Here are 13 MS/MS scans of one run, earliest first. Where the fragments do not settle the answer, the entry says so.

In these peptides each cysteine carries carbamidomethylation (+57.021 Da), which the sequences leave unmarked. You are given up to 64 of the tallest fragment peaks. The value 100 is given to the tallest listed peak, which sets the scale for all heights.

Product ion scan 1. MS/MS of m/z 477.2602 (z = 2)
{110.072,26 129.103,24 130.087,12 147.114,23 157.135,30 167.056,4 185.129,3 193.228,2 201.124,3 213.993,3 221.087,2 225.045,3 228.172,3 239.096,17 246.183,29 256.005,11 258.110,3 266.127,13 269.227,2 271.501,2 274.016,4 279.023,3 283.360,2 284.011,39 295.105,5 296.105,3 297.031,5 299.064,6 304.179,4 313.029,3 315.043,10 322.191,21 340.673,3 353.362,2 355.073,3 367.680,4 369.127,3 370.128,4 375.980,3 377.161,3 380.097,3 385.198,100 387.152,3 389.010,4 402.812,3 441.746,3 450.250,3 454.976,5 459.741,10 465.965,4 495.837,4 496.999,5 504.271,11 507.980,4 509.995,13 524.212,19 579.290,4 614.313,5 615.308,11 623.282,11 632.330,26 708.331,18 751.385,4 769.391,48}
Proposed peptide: AIHQEEVK
ID confidence: 0.99
Other candidates: none found
Intensity explained: 67% | Protein: GRIP and coiled-coil domain-containing protein 2 (GCC2, Q8IWJ2)
Ion assignments: 147.114 = y1 +K | 246.183 = y2 +V | 504.271 = y4 +EE | 632.330 = y5 +Q | 769.391 = y6 +H | 385.198 = y6++ | 441.746 = y7++ +I | 185.129 = b2 +AI | 322.191 = b3 +H | 450.250 = b4 +Q | 579.290 = b5 +E | 708.331 = b6 +E | 129.103 = y1-H2O | 130.087 = y1-NH3 | 228.172 = y2-H2O | 614.313 = y5-H2O | 615.308 = y5-NH3 | 751.385 = y6-H2O | 304.179 = b3-H2O | 157.135 = a2 | 258.110 = internal QE | 266.127 = internal HQ | 387.152 = internal QEE | 524.212 = internal HQEE | 110.072 = immonium H

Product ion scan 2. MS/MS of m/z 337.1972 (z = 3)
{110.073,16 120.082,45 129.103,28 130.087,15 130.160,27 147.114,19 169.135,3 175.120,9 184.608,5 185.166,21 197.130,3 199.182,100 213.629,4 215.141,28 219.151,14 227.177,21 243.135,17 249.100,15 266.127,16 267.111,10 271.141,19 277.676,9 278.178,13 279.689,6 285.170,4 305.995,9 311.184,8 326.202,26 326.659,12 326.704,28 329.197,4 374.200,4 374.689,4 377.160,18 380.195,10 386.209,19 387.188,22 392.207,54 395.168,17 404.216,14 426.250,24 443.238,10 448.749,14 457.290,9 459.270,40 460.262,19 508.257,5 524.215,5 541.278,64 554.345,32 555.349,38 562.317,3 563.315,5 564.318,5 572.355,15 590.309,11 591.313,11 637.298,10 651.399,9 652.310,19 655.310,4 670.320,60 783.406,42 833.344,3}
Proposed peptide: LILEHQEK
ID confidence: 0.99
Other candidates: none found
Intensity explained: 58% | Protein: Sodium channel and clathrin linker 1 (SCLT1, Q96NL6)
Ion assignments: 147.114 = y1 +K | 404.216 = y3 +QE | 541.278 = y4 +H | 271.141 = y4++ | 670.320 = y5 +E | 783.406 = y6 +L | 392.207 = y6++ | 448.749 = y7++ +I | 227.177 = b2 +LI | 129.103 = y1-H2O | 130.087 = y1-NH3 | 386.209 = y3-H2O | 387.188 = y3-NH3 | 652.310 = y5-H2O | 326.659 = y5-H2O++ | 199.182 = a2 | 215.141 = internal LE-CO | 243.135 = internal LE | 249.100 = internal EH-H2O | 266.127 = internal HQ | 267.111 = internal EH | 377.160 = internal EHQ-H2O | 380.195 = internal LEH | 395.168 = internal EHQ | 508.257 = internal LEHQ | 524.215 = internal EHQE | 110.073 = immonium H

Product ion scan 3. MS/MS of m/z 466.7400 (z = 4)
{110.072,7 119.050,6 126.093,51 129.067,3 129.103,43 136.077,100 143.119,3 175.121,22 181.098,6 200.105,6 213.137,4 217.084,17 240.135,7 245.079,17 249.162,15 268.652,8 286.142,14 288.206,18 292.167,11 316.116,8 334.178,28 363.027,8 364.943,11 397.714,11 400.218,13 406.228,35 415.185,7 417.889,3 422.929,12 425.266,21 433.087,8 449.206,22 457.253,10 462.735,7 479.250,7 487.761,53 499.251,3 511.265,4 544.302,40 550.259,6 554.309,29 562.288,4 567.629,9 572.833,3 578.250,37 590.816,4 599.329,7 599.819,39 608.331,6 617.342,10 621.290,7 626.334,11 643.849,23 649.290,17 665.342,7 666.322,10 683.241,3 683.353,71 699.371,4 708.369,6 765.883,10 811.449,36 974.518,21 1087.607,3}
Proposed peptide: (ac)-YKDEAQLYKEEHLR
ID confidence: 0.99
Other candidates: none found
Intensity explained: 73% | Protein: Exocyst complex component 3 (EXOC3, O60645)
Ion assignments: 175.121 = y1 +R | 288.206 = y2 +L | 425.266 = y3 +H | 213.137 = y3++ | 554.309 = y4 +E | 683.353 = y5 +E | 811.449 = y6 +K | 406.228 = y6++ | 974.518 = y7 +Y | 487.761 = y7++ | 1087.607 = y8 +L | 544.302 = y8++ | 608.331 = y9++ +Q | 643.849 = y10++ +A | 708.369 = y11++ +E | 765.883 = y12++ +D | 334.178 = b2 +(ac)-YK | 449.206 = b3 +D | 578.250 = b4 +E | 649.290 = b5 +A | 268.652 = y4-H2O++ | 665.342 = y5-H2O | 666.322 = y5-NH3 | 397.714 = y6-NH3++ | 479.250 = y7-NH3++ | 599.329 = y9-H2O++ | 599.819 = y9-NH3++ | 699.371 = y11-H2O++ | 550.259 = a4 | 621.290 = a5 | 200.105 = internal AQ | 217.084 = internal DE-CO | 245.079 = internal DE | 292.167 = internal YK | 316.116 = internal DEA | 110.072 = immonium H | 136.077 = immonium Y

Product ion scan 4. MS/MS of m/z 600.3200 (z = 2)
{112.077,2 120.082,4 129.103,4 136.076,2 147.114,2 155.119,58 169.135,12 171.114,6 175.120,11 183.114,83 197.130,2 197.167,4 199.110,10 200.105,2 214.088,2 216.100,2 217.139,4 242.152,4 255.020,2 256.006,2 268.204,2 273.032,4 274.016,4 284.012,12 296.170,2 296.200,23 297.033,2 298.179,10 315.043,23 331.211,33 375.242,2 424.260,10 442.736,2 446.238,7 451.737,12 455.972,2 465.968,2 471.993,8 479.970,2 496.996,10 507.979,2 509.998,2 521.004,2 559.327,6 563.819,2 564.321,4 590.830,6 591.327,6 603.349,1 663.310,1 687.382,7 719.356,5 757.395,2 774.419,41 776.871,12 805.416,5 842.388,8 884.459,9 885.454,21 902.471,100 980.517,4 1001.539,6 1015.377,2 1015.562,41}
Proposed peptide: (ac)-AAIQSQLDGVR
ID confidence: 0.90
Other candidates: none found
Intensity explained: 46% | Protein: Exocyst complex component 3 (EXOC3, O60645)
Ion assignments: 175.120 = y1 +R | 331.211 = y3 +GV | 446.238 = y4 +D | 559.327 = y5 +L | 687.382 = y6 +Q | 774.419 = y7 +S | 902.471 = y8 +Q | 451.737 = y8++ | 1015.562 = y9 +I | 298.179 = b3 +(ac)-AAI | 757.395 = y7-NH3 | 884.459 = y8-H2O | 885.454 = y8-NH3 | 442.736 = y8-H2O++ | 591.327 = prec-H2O++ | 216.100 = internal QS | 242.152 = internal IQ

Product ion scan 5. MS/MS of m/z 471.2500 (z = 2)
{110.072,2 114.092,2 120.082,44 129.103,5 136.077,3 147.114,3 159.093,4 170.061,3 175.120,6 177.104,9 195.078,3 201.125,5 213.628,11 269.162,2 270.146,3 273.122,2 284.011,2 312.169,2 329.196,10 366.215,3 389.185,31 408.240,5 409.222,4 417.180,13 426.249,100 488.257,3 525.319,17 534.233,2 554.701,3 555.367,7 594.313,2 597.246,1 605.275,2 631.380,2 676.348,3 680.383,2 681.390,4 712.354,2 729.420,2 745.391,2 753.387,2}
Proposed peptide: (pyro)-QTGFVPPGR
ID confidence: 0.99
Other candidates: none found
Intensity explained: 75% | Protein: Exocyst complex component 3 (EXOC3, O60645)
Ion assignments: 175.120 = y1 +R | 329.196 = y3 +PG | 426.249 = y4 +P | 213.628 = y4++ | 525.319 = y5 +V | 417.180 = b4 | 312.169 = y3-NH3 | 408.240 = y4-H2O | 409.222 = y4-NH3 | 195.078 = b2-H2O | 389.185 = a4 | 120.082 = immonium F

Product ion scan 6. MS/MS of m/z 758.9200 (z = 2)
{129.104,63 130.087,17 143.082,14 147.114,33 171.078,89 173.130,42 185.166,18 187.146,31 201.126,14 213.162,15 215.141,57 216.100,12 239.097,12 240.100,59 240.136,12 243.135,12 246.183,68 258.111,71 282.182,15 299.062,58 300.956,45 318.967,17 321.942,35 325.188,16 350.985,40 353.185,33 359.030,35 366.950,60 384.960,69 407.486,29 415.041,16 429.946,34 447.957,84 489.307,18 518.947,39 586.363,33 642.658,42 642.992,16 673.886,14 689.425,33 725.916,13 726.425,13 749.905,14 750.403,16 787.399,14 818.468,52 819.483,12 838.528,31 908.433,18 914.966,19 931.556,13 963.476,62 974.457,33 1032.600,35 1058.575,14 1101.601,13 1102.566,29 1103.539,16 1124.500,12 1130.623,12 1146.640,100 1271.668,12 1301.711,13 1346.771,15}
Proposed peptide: (ac)-QSINTIESLKDVK
ID confidence: 0.99
Other candidates: none found
Intensity explained: 38% | Protein: Exocyst complex component 3 (EXOC3, O60645)
Ion assignments: 147.114 = y1 +K | 246.183 = y2 +V | 489.307 = y4 +KD | 689.425 = y6 +SL | 818.468 = y7 +E | 931.556 = y8 +I | 1032.600 = y9 +T | 1146.640 = y10 +N | 1346.771 = y12 +SI | 673.886 = y12++ | 171.078 = b1 +(ac)-Q | 258.111 = b2 +S | 1271.668 = b11 | 129.104 = y1-H2O | 130.087 = y1-NH3 | 240.100 = b2-H2O | 353.185 = b3-H2O | 143.082 = a1 | 750.403 = prec-NH3++

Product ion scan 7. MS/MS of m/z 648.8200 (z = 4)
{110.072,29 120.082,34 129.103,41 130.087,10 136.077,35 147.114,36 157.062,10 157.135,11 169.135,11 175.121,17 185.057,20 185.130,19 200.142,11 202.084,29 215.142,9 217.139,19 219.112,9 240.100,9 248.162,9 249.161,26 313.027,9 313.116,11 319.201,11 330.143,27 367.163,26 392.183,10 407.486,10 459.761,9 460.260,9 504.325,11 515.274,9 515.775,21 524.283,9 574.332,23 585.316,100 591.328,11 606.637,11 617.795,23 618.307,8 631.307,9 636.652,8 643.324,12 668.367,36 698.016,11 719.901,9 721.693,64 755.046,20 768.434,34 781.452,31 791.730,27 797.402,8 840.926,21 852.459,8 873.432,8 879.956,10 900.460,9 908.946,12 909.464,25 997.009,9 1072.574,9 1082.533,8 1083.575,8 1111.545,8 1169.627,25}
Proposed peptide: SNQVAFQHFQ(deam)ELDEHISYVATK
ID confidence: 0.65
Other candidates: SNQVAFQ(deam)HFQELDEHISYVATK (0.35)
Same sequence; the site is what is uncertain.
Protein: Exocyst complex component 5 (EXOC5, O00471)
Ion assignments for the leading candidate: 147.114 = y1 +K | 248.162 = y2 +T | 319.201 = y3 +A | 668.367 = y6 +SYV | 781.452 = y7 +I | 459.761 = y8++ +H | 524.283 = y9++ +E | 606.637 = y15+++ | 1082.533 = y18++ +AFQ | 755.046 = y19+++ +V | 202.084 = b2 +SN | 330.143 = b3 +Q | 129.103 = y1-H2O | 130.087 = y1-NH3 | 515.274 = y9-H2O++ | 185.057 = b2-NH3 | 313.116 = b3-NH3 | 110.072 = immonium H | 120.082 = immonium F | 136.077 = immonium Y | 460.260 = y8++ 13C

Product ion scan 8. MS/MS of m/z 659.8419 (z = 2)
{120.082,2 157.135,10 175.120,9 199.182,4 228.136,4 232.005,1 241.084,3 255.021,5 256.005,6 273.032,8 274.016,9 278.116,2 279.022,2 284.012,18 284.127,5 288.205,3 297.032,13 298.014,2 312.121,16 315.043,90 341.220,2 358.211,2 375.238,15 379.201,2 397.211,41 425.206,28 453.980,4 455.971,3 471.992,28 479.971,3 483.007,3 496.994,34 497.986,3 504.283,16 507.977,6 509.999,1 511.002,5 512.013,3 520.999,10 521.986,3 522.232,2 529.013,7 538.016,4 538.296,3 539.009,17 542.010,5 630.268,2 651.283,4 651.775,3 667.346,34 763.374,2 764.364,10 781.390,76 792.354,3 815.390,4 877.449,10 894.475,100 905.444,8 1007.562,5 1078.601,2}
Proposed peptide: (pyro)-QEAILNYESLR
ID confidence: 0.99
Other candidates: none found
Intensity explained: 54% | Protein: GRIP and coiled-coil domain-containing protein 2 (GCC2, Q8IWJ2)
Ion assignments: 175.120 = y1 +R | 288.205 = y2 +L | 375.238 = y3 +S | 504.283 = y4 +E | 667.346 = y5 +Y | 781.390 = y6 +N | 894.475 = y7 +L | 1007.562 = y8 +I | 1078.601 = y9 +A | 241.084 = b2 +(pyro)-QE | 312.121 = b3 +A | 425.206 = b4 +I | 538.296 = b5 +L | 358.211 = y3-NH3 | 763.374 = y6-H2O | 764.364 = y6-NH3 | 877.449 = y7-NH3 | 284.127 = a3 | 397.211 = a4 | 228.136 = internal LN | 278.116 = internal NY | 341.220 = internal ILN

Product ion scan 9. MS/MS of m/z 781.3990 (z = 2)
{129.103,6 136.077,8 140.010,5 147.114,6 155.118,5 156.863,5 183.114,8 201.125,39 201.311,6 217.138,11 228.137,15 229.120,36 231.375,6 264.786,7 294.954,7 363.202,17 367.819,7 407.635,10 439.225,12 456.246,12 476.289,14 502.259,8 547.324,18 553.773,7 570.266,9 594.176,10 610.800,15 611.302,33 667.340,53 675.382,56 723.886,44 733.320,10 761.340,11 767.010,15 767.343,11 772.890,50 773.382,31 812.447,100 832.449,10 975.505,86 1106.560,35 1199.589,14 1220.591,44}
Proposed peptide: N(deam)LLNMYHQALSTR
ID confidence: 0.99
Other candidates: none found
Intensity explained: 76% | Protein: Exocyst complex component 3 (EXOC3, O60645)
Ion assignments: 363.202 = y3 +STR | 476.289 = y4 +L | 547.324 = y5 +A | 675.382 = y6 +Q | 812.447 = y7 +H | 975.505 = y8 +Y | 1106.560 = y9 +M | 553.773 = y9++ | 1220.591 = y10 +N | 610.800 = y10++ | 667.340 = y11++ +L | 723.886 = y12++ +L | 229.120 = b2 +N(deam)L | 456.246 = b4 +LN | 1199.589 = b10 | 439.225 = b4-NH3 | 570.266 = b5-NH3 | 733.320 = b6-NH3 | 201.125 = a2 | 772.890 = prec-NH3++ | 228.137 = internal LN | 136.077 = immonium Y

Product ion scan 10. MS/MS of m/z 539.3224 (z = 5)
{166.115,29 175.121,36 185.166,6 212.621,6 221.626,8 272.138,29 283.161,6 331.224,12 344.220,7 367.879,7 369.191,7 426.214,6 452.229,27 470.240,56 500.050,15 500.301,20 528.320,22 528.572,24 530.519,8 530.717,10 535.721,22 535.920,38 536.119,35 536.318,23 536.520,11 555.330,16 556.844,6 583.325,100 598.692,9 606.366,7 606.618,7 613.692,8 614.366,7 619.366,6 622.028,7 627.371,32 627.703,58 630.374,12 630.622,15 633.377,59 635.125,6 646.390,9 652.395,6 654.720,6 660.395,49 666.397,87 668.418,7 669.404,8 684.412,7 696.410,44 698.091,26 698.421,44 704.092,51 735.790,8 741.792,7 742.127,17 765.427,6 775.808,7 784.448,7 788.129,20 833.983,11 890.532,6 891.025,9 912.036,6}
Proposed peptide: RDPTLLVSVVRIIEREEKIDRR
ID confidence: 0.90
Other candidates: none found
Intensity explained: 59% | Protein: Exocyst complex component 3 (EXOC3, O60645)
Ion assignments: 175.121 = y1 +R | 331.224 = y2 +R | 166.115 = y2++ | 344.220 = y5++ +KID | 367.879 = y8+++ +REE | 633.377 = y15+++ | 666.397 = y16+++ +V | 704.092 = y17+++ +L | 741.792 = y18+++ +L | 272.138 = b2 +RD | 369.191 = b3 +P | 470.240 = b4 +T | 583.325 = b5 +L | 696.410 = b6 +L | 788.129 = b20+++ | 452.229 = b4-H2O | 283.161 = b5-H2O++ | 555.330 = a5 | 668.418 = a6 | 535.721 = prec-H2O^5 | 535.920 = prec-NH3^5 | 536.119 = prec-NH3^5 13C | 536.318 = prec-NH3^5 13C2 | 536.520 = prec-NH3^5 13C3 | 742.127 = y18+++ 13C

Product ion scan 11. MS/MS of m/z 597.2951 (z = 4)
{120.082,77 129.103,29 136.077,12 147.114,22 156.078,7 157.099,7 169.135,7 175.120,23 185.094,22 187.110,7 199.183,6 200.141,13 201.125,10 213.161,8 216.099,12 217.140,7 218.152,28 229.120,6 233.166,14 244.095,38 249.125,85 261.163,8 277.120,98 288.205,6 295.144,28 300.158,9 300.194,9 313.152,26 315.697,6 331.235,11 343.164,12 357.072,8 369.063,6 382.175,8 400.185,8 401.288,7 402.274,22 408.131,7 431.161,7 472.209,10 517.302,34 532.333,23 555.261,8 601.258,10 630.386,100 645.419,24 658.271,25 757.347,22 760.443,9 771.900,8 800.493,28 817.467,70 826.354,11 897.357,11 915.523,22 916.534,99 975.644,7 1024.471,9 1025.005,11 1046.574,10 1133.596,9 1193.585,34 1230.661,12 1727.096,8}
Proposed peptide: NEVEEGVSPSQPSMDGILDAIAK
ID confidence: 0.99
Other candidates: none found
Intensity explained: 46% | Protein: Exocyst complex component 3 (EXOC3, O60645)
Ion assignments: 147.114 = y1 +K | 218.152 = y2 +A | 331.235 = y3 +I | 402.274 = y4 +A | 517.302 = y5 +D | 630.386 = y6 +L | 315.697 = y6++ | 800.493 = y8 +GI | 915.523 = y9 +D | 1046.574 = y10 +M | 1133.596 = y11 +S | 1230.661 = y12 +P | 771.900 = y15++ +PSQ | 244.095 = b2 +NE | 343.164 = b3 +V | 472.209 = b4 +E | 601.258 = b5 +E | 658.271 = b6 +G | 757.347 = b7 +V | 129.103 = y1-H2O | 200.141 = y2-H2O | 201.125 = y2-NH3 | 826.354 = b8-H2O | 216.099 = a2 | 1193.585 = prec++ | 295.144 = internal PSQ-H2O | 300.158 = internal LDA | 313.152 = internal PSQ | 400.185 = internal SPSQ | 431.161 = internal PSMD

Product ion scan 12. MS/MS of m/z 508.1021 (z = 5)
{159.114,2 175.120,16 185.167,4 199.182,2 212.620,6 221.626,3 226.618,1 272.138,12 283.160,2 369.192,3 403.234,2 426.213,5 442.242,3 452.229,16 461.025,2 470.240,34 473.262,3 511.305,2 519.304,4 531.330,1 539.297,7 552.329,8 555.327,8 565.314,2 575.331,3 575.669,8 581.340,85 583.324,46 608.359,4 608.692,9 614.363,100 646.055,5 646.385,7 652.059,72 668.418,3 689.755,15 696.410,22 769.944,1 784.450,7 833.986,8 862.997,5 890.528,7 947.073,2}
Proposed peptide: RDPTLLVSVVRIIEREEKIDR
ID confidence: 0.99
Other candidates: none found
Intensity explained: 83% | Protein: Exocyst complex component 3 (EXOC3, O60645)
Ion assignments: 175.120 = y1 +R | 403.234 = y3 +ID | 531.330 = y4 +K | 473.262 = y7++ +REE | 519.304 = y12+++ | 552.329 = y13+++ +V | 581.340 = y14+++ +S | 614.363 = y15+++ +V | 652.059 = y16+++ +L | 689.755 = y17+++ +L | 272.138 = b2 +RD | 369.192 = b3 +P | 470.240 = b4 +T | 583.324 = b5 +L | 696.410 = b6 +L | 769.944 = y12-NH3++ | 862.997 = y14-NH3++ | 452.229 = b4-H2O | 226.618 = b4-H2O++ | 565.314 = b5-H2O | 283.160 = b5-H2O++ | 442.242 = a4 | 555.327 = a5 | 668.418 = a6

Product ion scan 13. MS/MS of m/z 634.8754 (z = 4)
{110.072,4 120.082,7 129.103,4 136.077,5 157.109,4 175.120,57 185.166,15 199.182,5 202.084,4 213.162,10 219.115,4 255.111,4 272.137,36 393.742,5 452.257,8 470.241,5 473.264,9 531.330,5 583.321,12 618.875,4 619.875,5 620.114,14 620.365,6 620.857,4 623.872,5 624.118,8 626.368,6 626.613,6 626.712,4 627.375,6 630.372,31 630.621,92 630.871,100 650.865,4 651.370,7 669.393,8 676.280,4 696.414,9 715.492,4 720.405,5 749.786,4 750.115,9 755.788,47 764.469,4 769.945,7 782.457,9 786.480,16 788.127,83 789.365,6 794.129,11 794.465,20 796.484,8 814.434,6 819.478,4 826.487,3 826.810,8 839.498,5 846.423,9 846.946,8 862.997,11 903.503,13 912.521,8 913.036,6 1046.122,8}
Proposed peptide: RDPTLLVSVVRIIEREEKIDR
ID confidence: 0.99
Other candidates: none found
Intensity explained: 74% | Protein: Exocyst complex component 3 (EXOC3, O60645)
Ion assignments: 175.120 = y1 +R | 531.330 = y4 +KID | 473.264 = y7++ +REE | 650.865 = y10++ +IIE | 755.788 = y19+++ | 794.129 = y20+++ +D | 272.137 = b2 +RD | 470.241 = b4 +PT | 583.321 = b5 +L | 696.414 = b6 +L | 618.875 = b11++ | 796.484 = b14++ +IIE | 626.368 = b16+++ +RE | 669.393 = b17+++ +E | 749.786 = b19+++ +KI | 788.127 = b20+++ +D | 157.109 = y1-H2O | 720.405 = y11-NH3++ | 769.945 = y12-NH3++ | 819.478 = y13-NH3++ | 862.997 = y14-NH3++ | 912.521 = y15-NH3++ | 255.111 = b2-NH3 | 630.372 = prec-H2O++++ | 630.621 = prec-NH3++++ | 185.166 = internal LV-CO | 213.162 = internal LV | 630.871 = prec-NH3++++ 13C | 750.115 = b19+++ 13C | 794.465 = y20+++ 13C

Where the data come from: Sample species: Homo sapiens. Digestion enzyme: trypsin. Which fragmentation method? HCD.